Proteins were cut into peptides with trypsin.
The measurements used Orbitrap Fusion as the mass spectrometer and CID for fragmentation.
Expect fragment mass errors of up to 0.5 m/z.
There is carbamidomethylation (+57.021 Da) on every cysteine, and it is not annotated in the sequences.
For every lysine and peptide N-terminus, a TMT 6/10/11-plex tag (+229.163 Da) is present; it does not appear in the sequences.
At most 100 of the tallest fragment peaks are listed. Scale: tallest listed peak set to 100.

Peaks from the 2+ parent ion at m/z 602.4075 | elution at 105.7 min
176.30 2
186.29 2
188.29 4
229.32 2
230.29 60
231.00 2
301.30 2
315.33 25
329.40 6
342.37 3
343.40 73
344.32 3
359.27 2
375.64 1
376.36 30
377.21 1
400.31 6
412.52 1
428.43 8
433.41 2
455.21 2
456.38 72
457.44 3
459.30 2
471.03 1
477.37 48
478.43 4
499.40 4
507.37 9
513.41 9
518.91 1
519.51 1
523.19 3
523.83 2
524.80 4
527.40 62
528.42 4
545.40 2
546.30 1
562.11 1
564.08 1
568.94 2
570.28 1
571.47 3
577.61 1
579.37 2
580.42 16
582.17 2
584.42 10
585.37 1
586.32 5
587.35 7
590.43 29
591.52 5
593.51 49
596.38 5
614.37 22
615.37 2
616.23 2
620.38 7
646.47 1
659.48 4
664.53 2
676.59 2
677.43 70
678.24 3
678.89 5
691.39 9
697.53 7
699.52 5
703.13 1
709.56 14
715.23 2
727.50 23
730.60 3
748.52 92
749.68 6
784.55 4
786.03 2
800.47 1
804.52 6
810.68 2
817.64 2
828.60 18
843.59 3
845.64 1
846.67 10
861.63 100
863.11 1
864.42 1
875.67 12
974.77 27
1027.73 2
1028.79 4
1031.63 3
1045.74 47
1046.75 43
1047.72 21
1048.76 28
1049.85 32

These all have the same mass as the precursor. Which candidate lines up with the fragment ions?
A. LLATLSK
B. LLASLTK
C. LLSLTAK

B = LLASLTK. b and y ions matched in the spectrum: 8 for A, 12 for B and 6 for C.

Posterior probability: 99%
Marked peaks: 376.36 is y1; 477.37 is y2; 590.43 is y3; 677.43 is y4; 748.52 is y5; 861.63 is y6; 343.40 is b1; 456.38 is b2; 527.40 is b3; 614.37 is b4; 727.50 is b5; 828.60 is b6; 659.48 is y4-H2O; 730.60 is y5-H2O; 843.59 is y6-H2O; 596.38 is b4-H2O; 709.56 is b5-H2O; 810.68 is b6-H2O; 315.33 is a1; 428.43 is a2; 499.40 is a3; 699.52 is a5; 593.51 is precursor-H2O++; 377.21 is y1 iso1; 457.44 is b2 iso1; 478.43 is y2 iso1; 528.42 is b3 iso1; 591.52 is y3 iso1; 615.37 is b4 iso1; 678.24 is y4 iso1; 749.68 is y5 iso1